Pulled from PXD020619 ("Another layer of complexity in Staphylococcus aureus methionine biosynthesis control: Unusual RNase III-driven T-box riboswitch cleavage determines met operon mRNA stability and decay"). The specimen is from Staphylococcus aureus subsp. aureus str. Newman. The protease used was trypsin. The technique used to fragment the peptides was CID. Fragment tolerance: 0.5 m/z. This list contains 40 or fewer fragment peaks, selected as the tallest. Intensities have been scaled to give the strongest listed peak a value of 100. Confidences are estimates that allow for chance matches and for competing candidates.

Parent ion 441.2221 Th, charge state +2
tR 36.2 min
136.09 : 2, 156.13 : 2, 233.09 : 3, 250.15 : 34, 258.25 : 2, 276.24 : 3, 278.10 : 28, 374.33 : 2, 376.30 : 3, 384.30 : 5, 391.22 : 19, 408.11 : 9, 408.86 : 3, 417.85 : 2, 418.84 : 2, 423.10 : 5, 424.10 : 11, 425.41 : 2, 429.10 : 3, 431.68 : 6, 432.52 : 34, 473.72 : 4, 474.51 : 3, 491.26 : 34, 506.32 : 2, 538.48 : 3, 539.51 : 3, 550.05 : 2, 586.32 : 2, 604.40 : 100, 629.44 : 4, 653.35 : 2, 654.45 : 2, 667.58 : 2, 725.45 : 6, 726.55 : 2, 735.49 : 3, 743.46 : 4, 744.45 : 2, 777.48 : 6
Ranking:
1. NYLDKTQ, probability 0.99
Chemical formula: C38H60N10O14 | Error: +0.7 ppm | Backbone bonds with an ion: 5 of 6 | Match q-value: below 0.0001 | Protein: Uncharacterized protein (NWMN_2444, A0A0H3KIY0) | Position in protein: 79-85 | Organism: Staphylococcus aureus
What each peak is:
imm(Y): 136.09
a2: 250.15
b2: 278.10
y3: 376.30
y6++: 384.30
b3: 391.22
precursor-H2O++: 432.52
y4: 491.26
b4: 506.32
y5-H2O: 586.32
y5: 604.40
b6: 735.49